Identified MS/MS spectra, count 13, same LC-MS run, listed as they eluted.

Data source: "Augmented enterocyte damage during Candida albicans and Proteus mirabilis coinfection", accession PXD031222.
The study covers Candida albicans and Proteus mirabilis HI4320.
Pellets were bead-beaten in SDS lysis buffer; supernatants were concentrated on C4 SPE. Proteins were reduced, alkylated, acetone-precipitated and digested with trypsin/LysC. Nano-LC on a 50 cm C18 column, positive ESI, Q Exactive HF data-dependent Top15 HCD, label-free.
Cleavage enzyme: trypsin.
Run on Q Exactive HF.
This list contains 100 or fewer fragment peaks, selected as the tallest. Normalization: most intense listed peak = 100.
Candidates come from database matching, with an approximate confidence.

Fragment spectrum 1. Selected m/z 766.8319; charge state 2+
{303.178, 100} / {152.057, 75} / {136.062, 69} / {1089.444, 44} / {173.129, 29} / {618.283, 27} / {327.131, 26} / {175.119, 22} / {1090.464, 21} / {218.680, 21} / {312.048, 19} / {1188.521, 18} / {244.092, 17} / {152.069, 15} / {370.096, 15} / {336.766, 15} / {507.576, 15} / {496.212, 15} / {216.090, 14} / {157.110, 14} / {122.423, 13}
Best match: GGETVNDQNAEDQR
Probability: 0.90
Theoretical neutral mass: 1531.6499 Da
Fragment ions: 303.178: y2 | 1089.444: y9 | 618.283: y5 | 327.131: b4-H2O | 175.119: y1 | 1188.521: y10 | 244.092: b3

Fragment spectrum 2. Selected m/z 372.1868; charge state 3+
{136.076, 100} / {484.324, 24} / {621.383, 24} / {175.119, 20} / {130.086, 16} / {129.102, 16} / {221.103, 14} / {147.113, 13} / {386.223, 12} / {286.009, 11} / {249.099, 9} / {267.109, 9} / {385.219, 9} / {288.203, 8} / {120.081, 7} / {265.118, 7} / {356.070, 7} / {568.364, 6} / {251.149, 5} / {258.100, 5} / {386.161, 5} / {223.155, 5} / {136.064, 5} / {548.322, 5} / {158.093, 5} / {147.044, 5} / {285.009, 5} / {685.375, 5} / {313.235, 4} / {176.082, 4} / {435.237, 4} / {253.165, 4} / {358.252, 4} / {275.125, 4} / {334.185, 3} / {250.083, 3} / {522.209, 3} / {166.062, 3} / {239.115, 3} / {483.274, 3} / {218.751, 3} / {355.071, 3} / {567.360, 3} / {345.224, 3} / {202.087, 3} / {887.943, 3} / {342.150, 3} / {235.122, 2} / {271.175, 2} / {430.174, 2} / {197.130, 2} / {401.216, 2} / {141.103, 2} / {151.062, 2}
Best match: YEHHLM[+15.9949]LR
Probability: 0.99
Theoretical neutral mass: 1113.5389 Da
Fragment ions: 136.076: Imm-Y | 484.324: y4-CH4SO | 621.383: y5-CH4SO | 175.119: y1 | 288.203: y2 | 265.118: a2 | 548.322: y4 | 158.093: y1-NH3 | 685.375: y5 | 435.237: y3 | 271.175: y2-NH3 | 430.174: b3

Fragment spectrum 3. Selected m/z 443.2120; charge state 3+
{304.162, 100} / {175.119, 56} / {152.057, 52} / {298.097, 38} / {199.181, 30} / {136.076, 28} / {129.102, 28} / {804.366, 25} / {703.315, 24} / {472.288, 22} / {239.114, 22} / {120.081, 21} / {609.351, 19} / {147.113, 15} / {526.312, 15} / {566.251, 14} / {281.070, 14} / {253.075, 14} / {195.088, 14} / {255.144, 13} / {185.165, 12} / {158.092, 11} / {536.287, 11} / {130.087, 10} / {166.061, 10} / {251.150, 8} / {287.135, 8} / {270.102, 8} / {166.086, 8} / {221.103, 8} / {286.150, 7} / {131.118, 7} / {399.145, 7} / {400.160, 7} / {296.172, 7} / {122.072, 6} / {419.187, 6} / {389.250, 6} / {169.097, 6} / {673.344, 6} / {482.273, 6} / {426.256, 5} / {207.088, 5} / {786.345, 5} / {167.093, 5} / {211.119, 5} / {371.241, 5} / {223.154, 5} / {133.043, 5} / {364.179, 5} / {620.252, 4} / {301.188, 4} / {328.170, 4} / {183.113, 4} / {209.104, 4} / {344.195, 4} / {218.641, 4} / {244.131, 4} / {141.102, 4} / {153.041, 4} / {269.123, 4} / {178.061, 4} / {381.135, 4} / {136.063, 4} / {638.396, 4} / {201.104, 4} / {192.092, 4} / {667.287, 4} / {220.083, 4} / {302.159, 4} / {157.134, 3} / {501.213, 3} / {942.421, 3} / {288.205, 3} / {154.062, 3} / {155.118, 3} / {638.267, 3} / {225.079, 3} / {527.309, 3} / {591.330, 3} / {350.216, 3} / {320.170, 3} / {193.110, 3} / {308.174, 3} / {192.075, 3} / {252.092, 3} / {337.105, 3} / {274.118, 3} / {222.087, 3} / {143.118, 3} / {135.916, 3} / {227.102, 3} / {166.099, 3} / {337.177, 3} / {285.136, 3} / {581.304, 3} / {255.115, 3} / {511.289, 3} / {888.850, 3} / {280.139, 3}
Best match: LIC[+57.0215]HTHFDER
Probability: 0.99
Theoretical neutral mass: 1326.6139 Da
Fragment ions: 304.162: y2 | 175.119: y1 | 199.181: a2 | 804.366: y6 | 703.315: y5 | 120.081: Imm-F | 566.251: y4 | 158.092: y1-NH3 | 287.135: y2-NH3 | 286.150: y2-H2O | 399.145: int(C[+57.0215]HT) | 400.160: int(HFD) | 419.187: y3 | 786.345: y6-H2O | 133.043: Imm-C(cam) | 381.135: int(C[+57.0215]HT-H2O) | 501.213: int(THFD)

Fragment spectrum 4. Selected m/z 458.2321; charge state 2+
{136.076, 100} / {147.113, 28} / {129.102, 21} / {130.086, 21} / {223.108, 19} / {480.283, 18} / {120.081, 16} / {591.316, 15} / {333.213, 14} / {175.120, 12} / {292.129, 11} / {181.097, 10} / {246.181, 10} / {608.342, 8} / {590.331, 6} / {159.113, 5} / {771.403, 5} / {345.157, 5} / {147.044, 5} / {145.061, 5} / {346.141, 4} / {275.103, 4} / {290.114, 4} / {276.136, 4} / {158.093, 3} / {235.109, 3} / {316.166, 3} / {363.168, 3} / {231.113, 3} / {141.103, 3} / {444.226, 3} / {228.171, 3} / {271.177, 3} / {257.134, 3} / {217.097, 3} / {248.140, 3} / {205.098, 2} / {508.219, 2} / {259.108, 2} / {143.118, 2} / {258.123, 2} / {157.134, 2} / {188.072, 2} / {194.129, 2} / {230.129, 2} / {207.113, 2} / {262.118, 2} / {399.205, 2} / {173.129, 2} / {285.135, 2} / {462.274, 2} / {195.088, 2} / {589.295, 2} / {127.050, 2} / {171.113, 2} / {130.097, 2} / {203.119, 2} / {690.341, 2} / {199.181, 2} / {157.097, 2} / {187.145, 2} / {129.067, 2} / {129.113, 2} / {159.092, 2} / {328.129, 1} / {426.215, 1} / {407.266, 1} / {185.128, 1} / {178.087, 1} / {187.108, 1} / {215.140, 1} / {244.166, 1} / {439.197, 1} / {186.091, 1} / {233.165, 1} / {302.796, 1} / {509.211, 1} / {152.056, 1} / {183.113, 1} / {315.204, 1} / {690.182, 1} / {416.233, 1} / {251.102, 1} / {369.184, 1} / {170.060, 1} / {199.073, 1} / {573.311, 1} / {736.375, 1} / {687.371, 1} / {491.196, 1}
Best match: GSYQFSVK
Probability: 0.99
Theoretical neutral mass: 914.4498 Da
Fragment ions: 136.076: Imm-Y | 147.113: y1 | 129.102: y1-H2O | 130.086: y1-NH3 | 223.108: int(SY-CO) | 480.283: y4 | 120.081: Imm-F | 591.316: y5-NH3 | 333.213: y3 | 292.129: int(YQ) | 246.181: y2 | 608.342: y5 | 590.331: y5-H2O | 159.113: int(SV-CO) | 771.403: y6 | 345.157: int(QFS-H2O) | 145.061: b2 | 290.114: b3-H2O | 276.136: int(QF) | 235.109: int(FS) | 363.168: int(QFS) | 228.171: y2-H2O | 217.097: int(FS-H2O) | 248.140: int(QF-CO) | 207.113: int(FS-CO) | 462.274: y4-H2O | 127.050: b2-H2O | 187.108: int(SV) | 439.197: int(YQF) | 315.204: y3-H2O | 251.102: int(SY)

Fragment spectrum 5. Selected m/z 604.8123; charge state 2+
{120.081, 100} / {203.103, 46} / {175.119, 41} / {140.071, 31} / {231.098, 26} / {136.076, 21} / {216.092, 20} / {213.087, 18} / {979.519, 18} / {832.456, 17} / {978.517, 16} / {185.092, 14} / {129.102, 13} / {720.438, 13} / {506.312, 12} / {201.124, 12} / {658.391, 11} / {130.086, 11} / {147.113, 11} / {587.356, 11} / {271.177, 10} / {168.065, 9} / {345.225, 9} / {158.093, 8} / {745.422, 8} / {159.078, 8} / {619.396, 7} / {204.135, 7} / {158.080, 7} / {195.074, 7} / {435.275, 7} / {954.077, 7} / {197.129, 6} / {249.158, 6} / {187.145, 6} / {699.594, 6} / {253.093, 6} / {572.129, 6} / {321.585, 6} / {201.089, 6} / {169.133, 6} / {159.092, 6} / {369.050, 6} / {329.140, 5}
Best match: TEEETLAFIR
Probability: 0.99
Theoretical neutral mass: 1207.6085 Da
Fragment ions: 120.081: Imm-F | 203.103: a2 | 175.119: y1 | 231.098: b2 | 213.087: b2-H2O | 979.519: y8 M+1 | 832.456: y7-NH3 | 978.517: y8 | 720.438: y6 | 506.312: y4 | 271.177: y2-NH3 | 158.093: y1-NH3 | 619.396: y5 | 435.275: y3

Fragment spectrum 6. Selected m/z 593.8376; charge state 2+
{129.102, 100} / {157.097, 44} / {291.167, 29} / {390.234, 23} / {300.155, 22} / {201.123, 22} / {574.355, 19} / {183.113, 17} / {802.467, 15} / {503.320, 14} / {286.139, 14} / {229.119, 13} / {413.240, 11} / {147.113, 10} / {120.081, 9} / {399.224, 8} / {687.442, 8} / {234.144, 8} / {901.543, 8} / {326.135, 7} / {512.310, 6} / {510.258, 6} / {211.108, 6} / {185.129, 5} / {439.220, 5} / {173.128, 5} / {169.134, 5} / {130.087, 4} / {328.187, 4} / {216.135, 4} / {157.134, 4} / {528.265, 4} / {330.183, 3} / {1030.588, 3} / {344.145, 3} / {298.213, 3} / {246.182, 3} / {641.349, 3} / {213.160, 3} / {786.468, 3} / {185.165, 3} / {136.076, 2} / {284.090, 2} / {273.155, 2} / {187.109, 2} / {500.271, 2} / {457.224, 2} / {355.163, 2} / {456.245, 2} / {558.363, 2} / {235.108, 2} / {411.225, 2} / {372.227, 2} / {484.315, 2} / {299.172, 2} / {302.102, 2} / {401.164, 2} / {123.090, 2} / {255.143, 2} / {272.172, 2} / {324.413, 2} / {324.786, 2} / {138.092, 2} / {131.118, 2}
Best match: GVEVDLALVGSK
Probability: 0.99
Theoretical neutral mass: 1185.6605 Da
Fragment ions: 129.102: a2 | 157.097: b2 | 291.167: y3 | 390.234: y4 | 300.155: int(DLA) | 201.123: int(VE-CO) | 574.355: y6 | 802.467: y8 | 503.320: y5 | 286.139: b3 | 229.119: int(VE) | 413.240: int(DLAL) | 147.113: y1 | 399.224: int(VDLA) | 687.442: y7 | 234.144: y2 | 901.543: y9 | 326.135: int(EVD-H2O) | 211.108: int(VE-H2O) | 185.129: int(LA) | 130.087: y1-NH3 | 328.187: int(VEV) | 216.135: y2-H2O | 157.134: int(LA-CO) | 1030.588: y10 | 344.145: int(EVD) | 298.213: int(LAL) | 213.160: int(LV) | 185.165: int(LV-CO) | 273.155: y3-H2O | 372.227: y4-H2O

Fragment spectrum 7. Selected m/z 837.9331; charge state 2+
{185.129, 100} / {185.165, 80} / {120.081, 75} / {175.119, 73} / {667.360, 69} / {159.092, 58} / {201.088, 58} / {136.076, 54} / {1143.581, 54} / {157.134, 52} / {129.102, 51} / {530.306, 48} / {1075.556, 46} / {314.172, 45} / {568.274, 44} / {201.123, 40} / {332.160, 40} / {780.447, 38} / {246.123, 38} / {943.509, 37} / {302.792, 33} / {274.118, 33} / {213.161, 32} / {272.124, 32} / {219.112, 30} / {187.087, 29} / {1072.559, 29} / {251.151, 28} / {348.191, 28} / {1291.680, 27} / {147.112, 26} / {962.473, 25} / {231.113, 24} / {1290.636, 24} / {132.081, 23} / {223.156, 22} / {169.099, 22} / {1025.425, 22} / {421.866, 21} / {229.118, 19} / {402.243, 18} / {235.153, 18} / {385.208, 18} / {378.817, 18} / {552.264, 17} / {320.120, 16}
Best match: LAEAFAEYLHQQVR
Probability: 0.99
Theoretical neutral mass: 1673.8526 Da
Fragment ions: 185.129: b2 | 120.081: Imm-F | 175.119: y1 | 667.360: y5 | 201.088: int(AE) | 136.076: Imm-Y | 1143.581: y9 | 157.134: a2 | 530.306: y4 | 314.172: b3 | 780.447: y6 | 943.509: y7 | 272.124: int(AEA) | 219.112: int(AF) | 1072.559: y8 | 251.151: int(LH) | 1290.636: y10 | 223.156: int(LH-CO) | 402.243: y3 | 385.208: b4

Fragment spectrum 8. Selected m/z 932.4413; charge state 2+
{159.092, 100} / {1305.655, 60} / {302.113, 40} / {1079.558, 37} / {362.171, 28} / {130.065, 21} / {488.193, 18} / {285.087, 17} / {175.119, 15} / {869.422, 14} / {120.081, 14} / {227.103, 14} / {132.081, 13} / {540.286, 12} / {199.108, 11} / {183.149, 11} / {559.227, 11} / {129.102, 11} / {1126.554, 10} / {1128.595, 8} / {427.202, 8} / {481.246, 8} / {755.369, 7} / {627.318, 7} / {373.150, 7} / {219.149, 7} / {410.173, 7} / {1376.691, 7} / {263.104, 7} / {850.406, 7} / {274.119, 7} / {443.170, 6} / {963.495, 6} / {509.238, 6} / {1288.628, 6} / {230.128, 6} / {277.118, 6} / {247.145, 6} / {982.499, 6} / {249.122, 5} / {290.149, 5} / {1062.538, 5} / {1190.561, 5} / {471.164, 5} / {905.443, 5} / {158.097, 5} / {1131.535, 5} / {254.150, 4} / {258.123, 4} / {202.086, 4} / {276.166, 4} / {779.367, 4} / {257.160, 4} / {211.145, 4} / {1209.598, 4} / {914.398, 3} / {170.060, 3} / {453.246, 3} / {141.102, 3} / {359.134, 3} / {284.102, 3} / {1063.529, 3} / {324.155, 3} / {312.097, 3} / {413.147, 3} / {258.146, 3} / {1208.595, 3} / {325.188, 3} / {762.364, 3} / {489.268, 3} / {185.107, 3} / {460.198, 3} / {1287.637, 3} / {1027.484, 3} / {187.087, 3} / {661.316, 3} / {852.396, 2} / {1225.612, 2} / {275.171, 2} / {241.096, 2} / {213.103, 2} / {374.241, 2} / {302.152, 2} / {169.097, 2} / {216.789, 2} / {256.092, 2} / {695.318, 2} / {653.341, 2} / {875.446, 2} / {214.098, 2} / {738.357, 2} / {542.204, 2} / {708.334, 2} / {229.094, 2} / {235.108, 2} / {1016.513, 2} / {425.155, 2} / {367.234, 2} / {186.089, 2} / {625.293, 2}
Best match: WDWAPEPINQSLHDR
Probability: 0.99
Theoretical neutral mass: 1862.8700 Da
Fragment ions: 159.092: Imm-W | 1305.655: y11 | 302.113: b2 | 1079.558: y9 | 488.193: b3 | 175.119: y1 | 869.422: y7 | 227.103: int(PE) | 540.286: y4 | 199.108: int(PE-CO) | 183.149: int(PI-CO) | 559.227: b4 | 427.202: y3 | 755.369: y6 | 627.318: y5 | 373.150: int(DWA) | 410.173: y3-NH3 | 1376.691: y12 | 274.119: a2 | 1288.628: y11-NH3 | 230.128: int(WA-CO) | 982.499: y8 | 290.149: y2 | 1062.538: y9-NH3 | 258.123: int(WA) | 779.367: b13-NH3++ | 211.145: int(PI) | 1209.598: y10 M+1 | 453.246: int(PINQ) | 141.102: int(AP-CO) | 284.102: b2-H2O | 324.155: int(PEP) | 1208.595: y10 | 325.188: int(PIN) | 460.198: a3 | 1287.637: y11-H2O | 852.396: y7-NH3 | 169.097: int(AP) | 653.341: y11++ | 738.357: y6-NH3
Looks chimeric with: VFDFVKPGVITGDDVQK (2+, m/z 932.50): 247.145: b2 | 275.171: y2 | 362.171: b3 | 374.241: y3 | 489.268: y4 | 509.238: b4 | 661.316: y6 | 762.364: y7 | 875.446: y8 | 1128.595: y11

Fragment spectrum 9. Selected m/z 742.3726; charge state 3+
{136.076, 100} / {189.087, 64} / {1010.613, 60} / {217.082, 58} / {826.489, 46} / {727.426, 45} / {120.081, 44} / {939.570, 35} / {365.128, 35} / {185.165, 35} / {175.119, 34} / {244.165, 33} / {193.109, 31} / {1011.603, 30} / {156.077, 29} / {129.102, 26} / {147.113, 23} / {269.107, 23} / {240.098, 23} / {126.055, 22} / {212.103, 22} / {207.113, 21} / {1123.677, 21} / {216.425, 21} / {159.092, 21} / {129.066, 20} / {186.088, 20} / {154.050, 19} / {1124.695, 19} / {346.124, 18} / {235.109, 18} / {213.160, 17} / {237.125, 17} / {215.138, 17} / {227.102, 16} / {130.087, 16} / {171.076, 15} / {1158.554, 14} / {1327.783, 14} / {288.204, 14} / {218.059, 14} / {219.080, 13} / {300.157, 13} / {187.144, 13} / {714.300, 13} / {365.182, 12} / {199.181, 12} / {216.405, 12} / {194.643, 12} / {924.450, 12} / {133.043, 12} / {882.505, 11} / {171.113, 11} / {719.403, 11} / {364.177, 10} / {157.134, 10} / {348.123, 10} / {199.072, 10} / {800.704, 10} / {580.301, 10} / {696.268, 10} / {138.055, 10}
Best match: SEEQTYC[+57.0215]GFIAIVGRPNVGK
Probability: 0.90
Theoretical neutral mass: 2224.0947 Da
Fragment ions: 136.076: Imm-Y | 189.087: a2 | 1010.613: y10 | 217.082: b2 | 826.489: y8 | 727.426: y7 | 120.081: Imm-F | 939.570: y9 | 365.128: int(C[+57.0215]GF) | 129.102: y1-H2O | 147.113: y1 | 1123.677: y11 | 346.124: b3 | 130.087: y1-NH3 | 1327.783: y13 | 133.043: Imm-C(cam) | 199.072: b2-H2O

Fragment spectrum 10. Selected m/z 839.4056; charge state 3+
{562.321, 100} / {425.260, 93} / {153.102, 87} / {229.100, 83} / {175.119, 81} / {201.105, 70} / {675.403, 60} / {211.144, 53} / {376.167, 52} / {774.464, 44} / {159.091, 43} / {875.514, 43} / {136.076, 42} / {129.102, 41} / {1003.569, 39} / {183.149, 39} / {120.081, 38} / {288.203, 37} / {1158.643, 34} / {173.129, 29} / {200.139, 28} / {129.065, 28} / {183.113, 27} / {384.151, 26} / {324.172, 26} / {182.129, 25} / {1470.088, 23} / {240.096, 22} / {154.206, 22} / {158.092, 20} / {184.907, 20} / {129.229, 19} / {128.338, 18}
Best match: LPMFYNMTEEEQQTVIHHIR
Probability: 0.90
Theoretical neutral mass: 2515.1988 Da
Fragment ions: 562.321: y4 | 425.260: y3 | 229.100: int(PM) | 175.119: y1 | 201.105: int(PM-CO) | 675.403: y5 | 211.144: b2 | 376.167: int(PMF) | 774.464: y6 | 875.514: y7 | 136.076: Imm-Y | 1003.569: y8 | 183.149: a2 | 120.081: Imm-F | 288.203: y2 | 324.172: b3-H2O | 158.092: y1-NH3

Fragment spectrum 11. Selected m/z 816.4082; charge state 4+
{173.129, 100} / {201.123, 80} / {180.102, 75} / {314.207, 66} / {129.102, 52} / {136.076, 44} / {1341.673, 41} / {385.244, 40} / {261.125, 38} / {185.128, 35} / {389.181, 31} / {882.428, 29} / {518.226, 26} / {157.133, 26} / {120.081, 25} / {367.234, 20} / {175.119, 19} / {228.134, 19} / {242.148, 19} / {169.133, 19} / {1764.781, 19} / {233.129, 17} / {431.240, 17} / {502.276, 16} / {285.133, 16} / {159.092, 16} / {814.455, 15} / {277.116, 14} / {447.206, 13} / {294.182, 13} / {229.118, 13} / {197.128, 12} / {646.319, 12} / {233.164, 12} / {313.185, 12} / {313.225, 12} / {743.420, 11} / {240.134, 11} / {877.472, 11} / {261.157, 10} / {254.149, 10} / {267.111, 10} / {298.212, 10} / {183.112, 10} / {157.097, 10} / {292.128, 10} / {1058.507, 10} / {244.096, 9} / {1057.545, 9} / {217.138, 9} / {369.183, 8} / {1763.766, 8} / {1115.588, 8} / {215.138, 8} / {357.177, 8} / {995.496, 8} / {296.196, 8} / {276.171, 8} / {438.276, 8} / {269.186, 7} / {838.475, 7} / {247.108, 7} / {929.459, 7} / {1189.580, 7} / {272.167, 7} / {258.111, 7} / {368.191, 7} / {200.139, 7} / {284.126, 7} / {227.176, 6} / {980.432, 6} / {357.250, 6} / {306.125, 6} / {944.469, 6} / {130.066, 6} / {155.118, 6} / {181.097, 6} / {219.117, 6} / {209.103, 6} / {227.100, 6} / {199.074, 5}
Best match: SILAIAGVEPYQEKPGEEYMNEAQLAHFK
Probability: 0.90
Theoretical neutral mass: 3261.6016 Da
Fragment ions: 173.129: a2 | 201.123: b2 | 314.207: b3 | 129.102: y1-H2O | 136.076: Imm-Y | 385.244: b4 | 389.181: int(PYQ) | 518.226: int(EPYQ) | 120.081: Imm-F | 367.234: b4-H2O | 228.134: int(AGV) | 242.148: int(IAG) | 431.240: y3 | 502.276: y4 | 814.455: y7 | 294.182: y2 | 646.319: int(PYQEK) | 313.185: int(AQL) | 743.420: y6 | 298.212: int(ILA) | 183.112: b2-H2O | 1057.545: y9 | 357.177: int(AGVE) | 296.196: b3-H2O | 276.171: y2-H2O | 284.126: int(PGE) | 357.250: a4
Looks chimeric with: IM[+15.9949]WVMYEHPETHFEELALR (3+, m/z 816.39): 175.119: y1 | 261.125: b2 | 447.206: b3 | 877.472: y7 | 1115.588: y9 | 1341.673: y11

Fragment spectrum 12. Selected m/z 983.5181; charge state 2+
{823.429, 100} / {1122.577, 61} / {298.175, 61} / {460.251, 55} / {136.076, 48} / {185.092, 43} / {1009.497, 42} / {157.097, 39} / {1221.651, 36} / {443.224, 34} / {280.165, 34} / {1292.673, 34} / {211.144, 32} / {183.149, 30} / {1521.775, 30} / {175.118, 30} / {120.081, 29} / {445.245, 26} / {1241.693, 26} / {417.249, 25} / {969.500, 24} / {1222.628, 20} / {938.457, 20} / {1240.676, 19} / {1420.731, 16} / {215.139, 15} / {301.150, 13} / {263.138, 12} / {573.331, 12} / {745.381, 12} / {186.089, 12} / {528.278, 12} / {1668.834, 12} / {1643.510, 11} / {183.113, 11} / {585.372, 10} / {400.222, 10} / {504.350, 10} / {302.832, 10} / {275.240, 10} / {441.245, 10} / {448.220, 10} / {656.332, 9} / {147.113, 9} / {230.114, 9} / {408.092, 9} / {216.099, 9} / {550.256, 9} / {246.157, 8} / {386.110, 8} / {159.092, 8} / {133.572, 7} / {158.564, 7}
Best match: SPLFTQAVLADYSLPTSR
Probability: 0.99
Theoretical neutral mass: 1965.0207 Da
Fragment ions: 823.429: y7 | 1122.577: y10 | 298.175: b3 | 460.251: y4 | 136.076: Imm-Y | 185.092: b2 | 1009.497: y9 | 157.097: a2 | 1221.651: y11 | 443.224: y4-NH3 | 280.165: b3-H2O | 1292.673: y12 | 211.144: int(PL) | 183.149: int(PL-CO) | 1521.775: y14 | 175.118: y1 | 120.081: Imm-F | 445.245: b4 | 417.249: a4 | 938.457: y8 | 1420.731: y13 | 301.150: int(TQA) | 573.331: y5 | 745.381: b7 | 528.278: b5-H2O | 1668.834: y15 | 448.220: int(FTQA) | 656.332: b6-H2O | 230.114: int(TQ)

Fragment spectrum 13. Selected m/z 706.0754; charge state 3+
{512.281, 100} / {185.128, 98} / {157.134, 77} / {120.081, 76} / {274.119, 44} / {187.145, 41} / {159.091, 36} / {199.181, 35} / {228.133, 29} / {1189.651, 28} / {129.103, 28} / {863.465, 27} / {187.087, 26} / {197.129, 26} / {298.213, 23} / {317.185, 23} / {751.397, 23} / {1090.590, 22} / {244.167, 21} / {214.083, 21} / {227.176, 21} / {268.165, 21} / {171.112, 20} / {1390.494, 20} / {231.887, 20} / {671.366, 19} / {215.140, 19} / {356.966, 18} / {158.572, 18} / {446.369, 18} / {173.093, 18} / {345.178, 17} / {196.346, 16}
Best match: ALIATISSGLVQVITHPGNPK
Probability: 0.90
Theoretical neutral mass: 2115.2052 Da
Fragment ions: 512.281: y5 | 185.128: b2 | 157.134: a2 | 1189.651: y11 | 129.103: y1-H2O | 863.465: y8 | 298.213: b3 | 1090.590: y10 | 244.167: y2 | 345.178: int(ISSG)